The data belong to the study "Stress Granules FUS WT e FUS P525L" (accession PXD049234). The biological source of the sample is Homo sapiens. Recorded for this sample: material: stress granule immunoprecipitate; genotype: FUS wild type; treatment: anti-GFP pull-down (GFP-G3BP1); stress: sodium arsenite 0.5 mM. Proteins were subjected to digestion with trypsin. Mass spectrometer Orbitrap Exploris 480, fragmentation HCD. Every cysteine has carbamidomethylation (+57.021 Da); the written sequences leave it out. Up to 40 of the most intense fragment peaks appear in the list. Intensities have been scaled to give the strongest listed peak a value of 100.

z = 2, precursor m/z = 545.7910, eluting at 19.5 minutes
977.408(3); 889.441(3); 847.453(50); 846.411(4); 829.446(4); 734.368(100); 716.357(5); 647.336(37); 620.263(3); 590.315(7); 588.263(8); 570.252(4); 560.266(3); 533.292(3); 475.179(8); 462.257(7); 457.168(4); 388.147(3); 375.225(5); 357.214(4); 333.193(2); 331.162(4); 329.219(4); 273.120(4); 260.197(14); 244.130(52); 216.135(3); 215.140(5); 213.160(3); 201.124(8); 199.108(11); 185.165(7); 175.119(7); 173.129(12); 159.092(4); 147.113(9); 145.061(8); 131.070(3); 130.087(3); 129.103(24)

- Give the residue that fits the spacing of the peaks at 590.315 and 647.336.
  Gap 57.021: glycine (G), residue mass 57.021.

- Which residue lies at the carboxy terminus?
  The residue is lysine (K).

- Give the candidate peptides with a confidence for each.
  SGVISGGASDLK (near certain)

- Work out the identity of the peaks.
  y1 (147.11), y2 (260.20), y3 (375.23), y4 (462.26), y5 (533.29), y6 (590.32), y7 (647.34), y8 (734.37), y9 (847.45), b2 (145.06), b3 (244.13), b4 (357.21), b9 (716.36), y1-H2O (129.10), y1-NH3 (130.09), y9-H2O (829.45), a3 (216.14), a4 (329.22), int IS-CO (173.13), int VI-CO (185.17), int IS (201.12), int VI (213.16), int SGGA (273.12)